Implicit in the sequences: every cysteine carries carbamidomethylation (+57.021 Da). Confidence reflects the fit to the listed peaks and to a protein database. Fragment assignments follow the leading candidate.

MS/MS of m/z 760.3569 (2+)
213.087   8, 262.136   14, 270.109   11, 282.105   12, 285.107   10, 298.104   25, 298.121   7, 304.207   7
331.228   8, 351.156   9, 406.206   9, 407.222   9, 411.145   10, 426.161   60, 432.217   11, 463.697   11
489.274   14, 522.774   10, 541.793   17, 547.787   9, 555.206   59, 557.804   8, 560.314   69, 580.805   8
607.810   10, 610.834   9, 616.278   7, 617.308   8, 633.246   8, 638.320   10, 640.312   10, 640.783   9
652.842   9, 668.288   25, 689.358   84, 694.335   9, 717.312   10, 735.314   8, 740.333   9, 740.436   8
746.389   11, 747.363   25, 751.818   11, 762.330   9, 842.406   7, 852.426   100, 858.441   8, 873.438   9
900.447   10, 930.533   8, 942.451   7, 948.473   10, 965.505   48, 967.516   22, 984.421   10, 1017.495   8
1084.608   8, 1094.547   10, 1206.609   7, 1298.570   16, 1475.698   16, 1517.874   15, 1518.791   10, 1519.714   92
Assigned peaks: {"y4+": 489.27, "y5+": 560.31, "y6+": 689.36, "y7+": 852.43, "y8+": 965.51, "y9+": 1094.55, "b3+": 298.10, "b4+": 426.16, "b5+": 555.21, "b6+": 668.29, "y8-NH3+": 948.47, "y11-H2O++": 638.32, "a3+": 270.11}
Sequence: [Gln->pyro-Glu]-QDAQELYEAGEKR - very high, 99%
Theoretical neutral mass: 1518.6951 Da | Mass error: +2.8 ppm | Share of listed intensity explained: 47% | Neutral mass: 1518.699 Da | Stretches of unproven order: Q1-A3, G10-R13

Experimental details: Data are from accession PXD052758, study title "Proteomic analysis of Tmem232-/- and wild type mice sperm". The sample was sourced from Mus musculus. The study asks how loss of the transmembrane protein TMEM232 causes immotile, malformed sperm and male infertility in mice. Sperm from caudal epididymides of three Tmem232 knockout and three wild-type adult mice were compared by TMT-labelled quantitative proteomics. Conditions of this sample: material: sperm from caudal epididymis; time: 8 weeks old; multiplexed genotypes: Tmem232 knockout and wild type. Enzyme used for proteolysis: trypsin. Instrument of acquisition: timsTOF Pro. Processing: isotope clusters collapsed and converted to charge 1; other peaks left as measured.